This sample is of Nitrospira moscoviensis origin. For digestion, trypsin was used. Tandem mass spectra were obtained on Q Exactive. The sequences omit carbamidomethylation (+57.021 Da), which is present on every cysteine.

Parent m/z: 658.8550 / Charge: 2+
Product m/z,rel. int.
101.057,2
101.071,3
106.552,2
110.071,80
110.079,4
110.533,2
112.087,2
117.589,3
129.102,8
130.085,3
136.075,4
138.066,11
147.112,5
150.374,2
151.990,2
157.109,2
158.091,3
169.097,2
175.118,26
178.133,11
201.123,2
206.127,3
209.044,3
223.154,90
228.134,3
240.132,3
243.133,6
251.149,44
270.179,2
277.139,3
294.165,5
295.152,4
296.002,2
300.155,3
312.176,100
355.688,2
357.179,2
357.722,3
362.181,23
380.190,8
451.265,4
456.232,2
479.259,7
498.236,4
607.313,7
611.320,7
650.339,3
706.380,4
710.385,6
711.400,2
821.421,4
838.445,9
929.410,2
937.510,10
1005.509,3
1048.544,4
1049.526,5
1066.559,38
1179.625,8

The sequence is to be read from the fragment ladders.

Taking the precursor at m/z 658.8550 with its charge of 2+, we get a neutral mass of 1315.695 Da.

y ladder, starting at 19.018 for water plus a proton, read from the C-terminus:
y1 175.118: +156.100 = R
y2 312.176: +137.058 = H
y? 498.236: +186.060 = a gap that may be W, or A + D, or E + G (this step gives no order)
y? 611.320: +113.084 = L/I
y? 710.385: +99.065 = V
y? 838.445: +128.060 = Q
y? 937.510: +99.065 = V
y? 1066.559: +129.049 = E
y? 1179.625: +113.066 = L/I
Intact peptide (MH+) less the final y ion: 137.08 = H

Take a proton (1.007) as the start and read the b series from the N-terminus:
b2 251.149: +250.142 = a gap that may be H + L/I (this step gives no order)
b3 380.190: +129.041 = E
b4 479.259: +99.069 = V
b5 607.313: +128.054 = Q
b6 706.380: +99.067 = V
b? 1005.509: +299.129 = a gap (residues unknown)
Spacing between the final b ion and MH+ minus water: 293.18 = a gap (residues unknown)

Combined: HLEVQVL<186.060>HR. These steps give only the mass of each gap. L is written for L/I.

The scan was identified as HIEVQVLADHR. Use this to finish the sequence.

The gap of 186.060 is AD, calculated 186.064.
Its calculated mass is 1315.700 Da, and the precursor gives 1315.695.

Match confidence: 99%
Peak identities: 175.118 -> y1 | 312.176 -> y2 | 498.236 -> y4 | 611.320 -> y5 | 710.385 -> y6 | 838.445 -> y7 | 937.510 -> y8 | 1066.559 -> y9 | 1179.625 -> y10 | 251.149 -> b2 | 380.190 -> b3 | 479.259 -> b4 | 607.313 -> b5 | 706.380 -> b6 | 1005.509 -> b9 | 158.091 -> y1-NH3 | 294.165 -> y2-H2O | 295.152 -> y2-NH3 | 821.421 -> y7-NH3 | 1048.544 -> y9-H2O | 1049.526 -> y9-NH3 | 362.181 -> b3-H2O | 223.154 -> a2 | 451.265 -> a4 | 650.339 -> prec-NH3^2+ | 228.134 -> int(VQ) | 243.133 -> int(IE) | 300.155 -> int(LAD) | 101.071 -> imm. Q | 110.071 -> imm. H | 112.087 -> imm. R-NH3